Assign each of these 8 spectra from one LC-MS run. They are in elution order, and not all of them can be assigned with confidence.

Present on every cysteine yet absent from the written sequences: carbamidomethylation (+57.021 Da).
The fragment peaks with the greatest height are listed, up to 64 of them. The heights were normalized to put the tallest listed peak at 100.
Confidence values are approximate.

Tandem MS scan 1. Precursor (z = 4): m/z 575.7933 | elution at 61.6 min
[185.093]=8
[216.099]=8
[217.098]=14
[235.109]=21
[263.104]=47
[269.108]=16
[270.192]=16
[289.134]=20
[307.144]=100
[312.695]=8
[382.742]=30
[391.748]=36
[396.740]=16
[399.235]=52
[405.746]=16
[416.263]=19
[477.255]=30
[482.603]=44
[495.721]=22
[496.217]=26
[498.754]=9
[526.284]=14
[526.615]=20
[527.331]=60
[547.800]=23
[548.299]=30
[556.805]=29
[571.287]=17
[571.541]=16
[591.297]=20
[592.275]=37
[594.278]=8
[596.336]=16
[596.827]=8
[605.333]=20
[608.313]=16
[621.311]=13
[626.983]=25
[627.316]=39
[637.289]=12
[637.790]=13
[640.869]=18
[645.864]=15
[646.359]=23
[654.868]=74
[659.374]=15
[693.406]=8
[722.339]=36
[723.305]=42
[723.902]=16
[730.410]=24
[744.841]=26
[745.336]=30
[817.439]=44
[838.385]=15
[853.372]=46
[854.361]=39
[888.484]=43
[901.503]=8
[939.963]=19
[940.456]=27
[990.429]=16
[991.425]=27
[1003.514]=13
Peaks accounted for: y2 at 307.144 | y4 at 477.255 | y5 at 592.275 | y6 at 723.305 | y7 at 854.361 | y8 at 991.425 | y8++ at 496.217 | y10++ at 594.278 | y11++ at 637.790 | y13++ at 745.336 | y15++ at 838.385 | b2 at 270.192 | b3 at 399.235 | b4 at 527.331 | b5++ at 312.695 | b7++ at 405.746 | b10++ at 556.805 | b11++ at 605.333 | b12++ at 654.868 | b13+++ at 482.603 | b14+++ at 526.284 | b16+++ at 608.313 | b17++ at 940.456 | b17+++ at 627.316 | y2-H2O at 289.134 | b6-H2O at 693.406 | b7-H2O++ at 396.740 | b10-H2O++ at 547.800 | b10-NH3++ at 548.299 | b11-H2O++ at 596.336 | b11-NH3++ at 596.827 | b12-H2O++ at 645.864 | b12-NH3++ at 646.359 | p-NH3++++ at 571.287 | int PS at 185.093 | int TN at 216.099 | int HM at 269.108 | b14+++ isotope at 526.615 | p-NH3++++ isotope at 571.541
Rank 1: RLEKPSVTNSPVHMMN[+0.9840]GICK picked at isotope +1
How sure: strong
Lower-ranked matches: none
Mods: deamidation on N16; Formula: C96H163N29O30S3

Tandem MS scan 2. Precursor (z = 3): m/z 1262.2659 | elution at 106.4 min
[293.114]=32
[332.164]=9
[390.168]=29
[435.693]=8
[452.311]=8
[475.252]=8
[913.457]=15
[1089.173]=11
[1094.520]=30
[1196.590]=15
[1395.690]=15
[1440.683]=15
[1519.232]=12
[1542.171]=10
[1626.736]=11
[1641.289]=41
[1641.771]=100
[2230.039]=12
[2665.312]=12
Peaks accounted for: y8 at 913.457 | y11 at 1196.590 | y13 at 1395.690 | y29++ at 1519.232 | y31++ at 1641.289 | b2 at 293.114 | b3 at 390.168 | int PFS at 332.164
Rank 1: YEPIPFSASMNESTPTGITDHIAQGPEPNLEESPK picked at isotope +1
How sure: very weak
Lower-ranked matches: YEPIPFSASMN[+0.9840]ESTPTGITDHIAQGPEPNLEESPK (very weak)

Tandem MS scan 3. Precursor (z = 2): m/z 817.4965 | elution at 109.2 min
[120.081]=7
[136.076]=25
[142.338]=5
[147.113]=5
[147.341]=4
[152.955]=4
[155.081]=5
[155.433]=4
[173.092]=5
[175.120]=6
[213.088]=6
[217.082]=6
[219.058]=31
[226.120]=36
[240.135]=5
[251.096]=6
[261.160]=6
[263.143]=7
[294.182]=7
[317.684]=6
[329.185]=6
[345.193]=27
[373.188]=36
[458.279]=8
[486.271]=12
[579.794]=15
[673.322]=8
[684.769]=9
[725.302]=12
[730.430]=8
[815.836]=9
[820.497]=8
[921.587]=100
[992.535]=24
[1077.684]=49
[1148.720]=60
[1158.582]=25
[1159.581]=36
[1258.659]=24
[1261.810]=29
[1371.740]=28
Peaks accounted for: y1 at 175.120 | y8 at 921.587 | y10 at 1077.684 | y11 at 1148.720 | y12 at 1261.810 | b2 at 155.081 | b3 at 226.120 | b4 at 373.188 | b5 at 486.271 | a4 at 345.193 | a5 at 458.279 | int FI at 261.160 | imm(F) at 120.081
Rank 1: PGAFIAGVPVQPVLIR
How sure: strong
Lower-ranked matches: none
Mods: none; Formula: C78H128N20O18; Error: +4.2 ppm; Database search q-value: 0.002

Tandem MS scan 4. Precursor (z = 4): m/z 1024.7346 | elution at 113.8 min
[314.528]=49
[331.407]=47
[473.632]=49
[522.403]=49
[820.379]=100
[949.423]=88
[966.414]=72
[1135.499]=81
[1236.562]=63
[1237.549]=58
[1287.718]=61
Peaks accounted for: y8 at 820.379 | y9 at 949.423 | y10 at 1135.499 | y11 at 1236.562
Rank 1: AWPTTESSHSLQGLGYQSCPTISSVALTWESSEGQQGK picked at isotope +1
How sure: weak
Lower-ranked matches: AWPTTESSHSLQGLGYQ[+0.9840]SCPTISSVALTWESSEGQQGK (very weak)

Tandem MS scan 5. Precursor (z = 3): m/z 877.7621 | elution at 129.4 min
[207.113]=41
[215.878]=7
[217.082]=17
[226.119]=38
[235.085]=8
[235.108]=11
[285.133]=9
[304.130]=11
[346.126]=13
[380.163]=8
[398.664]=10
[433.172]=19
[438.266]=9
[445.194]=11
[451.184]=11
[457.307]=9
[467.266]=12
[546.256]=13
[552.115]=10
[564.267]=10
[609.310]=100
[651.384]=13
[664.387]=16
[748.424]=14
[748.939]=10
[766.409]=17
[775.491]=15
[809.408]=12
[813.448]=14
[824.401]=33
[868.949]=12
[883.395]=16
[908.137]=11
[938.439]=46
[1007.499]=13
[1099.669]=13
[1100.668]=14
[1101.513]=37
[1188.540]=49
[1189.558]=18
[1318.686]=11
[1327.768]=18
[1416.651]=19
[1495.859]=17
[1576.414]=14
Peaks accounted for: y5 at 609.310 | y7 at 824.401 | y8 at 938.439 | y9 at 1101.513 | y10 at 1188.540 | y12 at 1416.651 | b2 at 235.108 | b4 at 451.184 | b5 at 564.267 | b3-H2O at 304.130 | b4-H2O at 433.172 | b5-H2O at 546.256 | a2 at 207.113 | int SE at 217.082 | int PQ at 226.119
Rank 1: SFSELPQLQ[+0.9840]ALDLSYNSQPFSMK
How sure: weak
Lower-ranked matches: SFSELPQ[+0.9840]LQALDLSYNSQPFSMK (weak); SFSELPQLQALDLSYNSQPFSMK picked at isotope +1 (very weak)

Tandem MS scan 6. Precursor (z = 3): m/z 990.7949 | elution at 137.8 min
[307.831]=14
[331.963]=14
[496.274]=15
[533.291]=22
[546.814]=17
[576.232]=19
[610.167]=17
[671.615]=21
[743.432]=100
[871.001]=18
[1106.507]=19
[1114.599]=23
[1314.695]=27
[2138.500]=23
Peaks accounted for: y5 at 533.291 | y7 at 743.432 | y10 at 1114.599 | y12 at 1314.695 | int PLGEV at 496.274
Rank 1: ADDFSCEQEEAFLLAEEEIPLGEVTK picked at isotope +1
How sure: weak
Lower-ranked matches: none

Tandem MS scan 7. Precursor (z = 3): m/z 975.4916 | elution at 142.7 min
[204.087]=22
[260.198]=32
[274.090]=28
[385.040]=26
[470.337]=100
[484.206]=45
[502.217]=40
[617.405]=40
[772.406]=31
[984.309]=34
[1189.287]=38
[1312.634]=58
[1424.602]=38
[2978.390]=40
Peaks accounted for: y2 at 260.198 | y4 at 470.337 | y5 at 617.405 | y10 at 1312.634 | b5 at 502.217 | b5-H2O at 484.206
Rank 1: DGDTLIVVNNPDLLMYCDQEFPILK picked at isotope +2
How sure: weak
Lower-ranked matches: none

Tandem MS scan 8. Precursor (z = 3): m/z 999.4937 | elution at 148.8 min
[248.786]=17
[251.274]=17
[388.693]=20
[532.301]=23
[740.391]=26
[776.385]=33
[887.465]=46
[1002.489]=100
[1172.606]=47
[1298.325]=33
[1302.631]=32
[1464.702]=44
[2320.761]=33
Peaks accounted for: y7 at 776.385 | y7++ at 388.693 | y18++ at 887.465 | y12-NH3 at 1302.631
Rank 1: ATLEEEFTLSTGVLGAGPEGFLGVEQTDK picked at isotope +1
How sure: very weak
Lower-ranked matches: TLSSSTQASLEIDSLFEAIDFYTSITR picked at isotope +1 (very weak)

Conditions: Species: Mus musculus. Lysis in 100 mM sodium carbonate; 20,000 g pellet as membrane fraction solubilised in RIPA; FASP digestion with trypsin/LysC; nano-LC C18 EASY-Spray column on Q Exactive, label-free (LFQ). Recorded for this sample: strain: A20; tumor type: B cell lymphoma; extract: membrane-enriched fraction. Enzyme used for proteolysis: trypsin. Spectra from Q Exactive, fragmentation method HCD.